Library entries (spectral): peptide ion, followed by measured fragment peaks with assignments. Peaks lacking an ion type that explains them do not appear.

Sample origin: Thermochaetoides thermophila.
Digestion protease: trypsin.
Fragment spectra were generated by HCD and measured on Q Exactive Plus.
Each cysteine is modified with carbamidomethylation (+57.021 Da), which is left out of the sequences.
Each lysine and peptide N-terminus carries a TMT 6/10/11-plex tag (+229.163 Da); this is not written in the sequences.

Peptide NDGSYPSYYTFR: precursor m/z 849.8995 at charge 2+
	112.086;0.08 immonium R-NH3
	120.081;0.14 immonium F
	136.075;0.62 immonium Y
	158.092;0.12 y1-NH3
	167.081;0.06 int. PS-H2O
	175.119;0.63 y1
	185.092;0.06 int. PS
	221.128;0.10 int. TF-CO
	230.170;0.94 intact tag
	249.122;0.07 int. TF
	305.159;0.19 y2-NH3
	316.218;0.11 a1
	322.186;0.09 y2
	330.144;0.07 int. SYP-H2O
	344.212;0.28 b1
	348.155;0.07 int. SYP
	406.207;0.14 y3-NH3
	423.234;0.09 y3
	459.239;0.86 b2
	516.260;0.13 b3
	569.271;0.07 y4-NH3
	575.298;0.13 a4
	585.281;0.08 b4-H2O
	586.300;0.10 y4
	603.292;0.46 b4
	738.361;0.30 a5
	748.344;0.08 b5-H2O
	749.357;0.11 y5
	766.355;1.00 b5
	840.895;0.31 p-H2O^2+
	841.392;0.60 p-NH3^2+
	863.414;0.07 b6
	916.419;0.09 y7-NH3
	922.441;0.06 a7
	932.431;0.23 b7-H2O
	933.444;0.57 y7
	950.438;0.36 b7
	1085.507;0.14 a8
	1095.491;0.07 b8-H2O
	1096.504;0.23 y8
	1113.504;0.33 b8
	1183.542;0.09 y9
	1240.561;0.95 y10
	1276.565;0.12 b9
	1338.567;0.06 y11-NH3
	1355.583;0.20 y11
	1359.595;0.05 b10-H2O
	1377.615;0.08 b10
Match confidence: 99%

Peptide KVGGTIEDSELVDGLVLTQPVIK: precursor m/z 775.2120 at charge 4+
	169.133;0.05 int. PV-CO
	185.164;0.02 int. LV-CO
	187.143;0.01 int. TI-CO
	197.128;0.06 int. PV
	213.159;0.03 int. LV
	215.102;0.01 int. VD
	215.138;0.02 int. TI
	230.113;0.03 int. TQ
	230.170;0.06 intact tag
	272.124;0.03 int. VDG
	286.139;0.02 int. DGL
	296.195;0.03 int. VLT-H2O
	310.211;0.01 int. PVI
	314.207;0.01 int. VLT
	325.185;0.02 int. QPV
	343.243;0.07 y4^2+
	376.275;0.19 y1
	385.206;0.01 int. LVDG
	489.359;0.20 y2
	507.838;0.03 b6^2+
	572.360;0.03 b7^2+
	588.427;0.06 y3
	629.873;0.14 b8^2+
	664.380;0.02 b9-H2O^2+
	673.389;0.07 b9^2+
	685.479;1.00 y4
	728.903;0.06 b10-H2O^2+
	737.910;0.61 b10^2+
	785.446;0.06 b11-H2O^2+
	794.452;0.59 b11^2+
	796.516;0.08 y5-NH3
	813.539;0.08 y5
	834.979;0.02 b12-H2O^2+
	843.987;0.17 b12^2+
	897.559;0.02 y6-NH3
	901.500;0.23 b13^2+
	914.585;0.16 y6
	921.003;0.03 b14-H2O^2+
	930.010;0.76 b14^2+
	986.552;0.27 b15^2+
	1010.650;0.02 y7-NH3
	1027.082;0.01 b16-H2O^2+
	1027.671;0.08 y7
	1036.087;0.09 b16^2+
	1126.737;0.02 y8
	1134.644;0.01 b18-NH3^2+
	1474.815;0.01 b10
Match confidence: 99%

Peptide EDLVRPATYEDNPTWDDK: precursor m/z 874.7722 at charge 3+
	136.075;0.06 immonium Y
	159.091;0.06 immonium W
	169.097;0.05 int. PA
	230.169;0.45 intact tag
	331.217;0.04 a1
	359.212;0.08 b1
	376.275;0.65 y1
	421.749;0.07 b5^2+
	474.239;0.23 b2
	491.301;0.33 y2
	495.757;0.08 y6^2+
	556.318;0.04 b8^2+
	587.322;0.07 b3
	606.328;0.31 y3
	677.274;0.04 int. PATYED
	686.389;0.08 b4
	702.370;0.06 b10^2+
	759.884;0.86 b11^2+
	760.386;1.00 b11^2+ isotope
	792.407;0.33 y4
	808.394;0.10 b12-NH3^2+
	808.895;0.14 b12-NH3^2+ isotope
	816.905;0.28 b12^2+
	817.408;0.42 b12^2+ isotope
	825.465;0.15 b5-NH3
	842.492;0.04 b5
	865.432;0.08 b13^2+
	865.934;0.12 b13^2+ isotope
	868.773;0.08 p-H2O^3+
	869.102;0.40 p-NH3^3+
	893.454;0.23 y5
	906.943;0.05 b14-H2O^2+
	907.447;0.09 b14-NH3^2+
	915.958;0.11 b14^2+
	916.457;0.15 b14^2+ isotope
	990.509;0.31 y6
	1009.493;0.05 y15-H2O^2+
	1058.001;0.04 b16-NH3^2+
	1066.506;0.14 b16^2+
	1067.008;0.28 b16^2+ isotope
	1075.038;0.09 y16^2+
	1087.527;0.07 y7-NH3
	1104.550;0.32 y7
	1124.023;0.12 b17^2+
	1132.562;0.04 y17^2+
	1518.763;0.08 b11
	1519.761;0.09 b11 isotope
	1632.791;0.06 b12
	1633.800;0.06 b12 isotope
Match confidence: 99%

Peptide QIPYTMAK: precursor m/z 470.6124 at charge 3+
	104.053;0.14 immonium M
	136.075;0.07 immonium Y
	205.100;0.07 int. TM-CO
	230.170;0.18 intact tag
	233.095;0.02 int. TM
	233.128;0.05 int. PY-CO
	261.123;0.03 int. PY
	265.118;0.03 int. YT
	289.679;0.02 y3^2+
	330.233;0.05 a1
	344.160;0.06 int. PYT-H2O
	358.228;0.55 b1
	362.170;0.03 int. PYT
	376.275;0.53 y1
	412.729;0.01 y5-H2O^2+
	443.317;0.13 a2
	447.312;1.00 y2
	461.256;0.02 y6-H2O^2+
	568.365;0.05 b3
	578.352;0.44 y3
	661.392;0.03 y4-H2O
	679.400;0.27 y4
	703.433;0.12 a4
	731.428;0.35 b4
	804.481;0.04 a5
	814.465;0.13 b5-H2O
	824.453;0.05 y5-H2O
	832.476;0.15 b5
	842.463;0.05 y5
	921.502;0.01 y6-H2O
Match confidence: 99%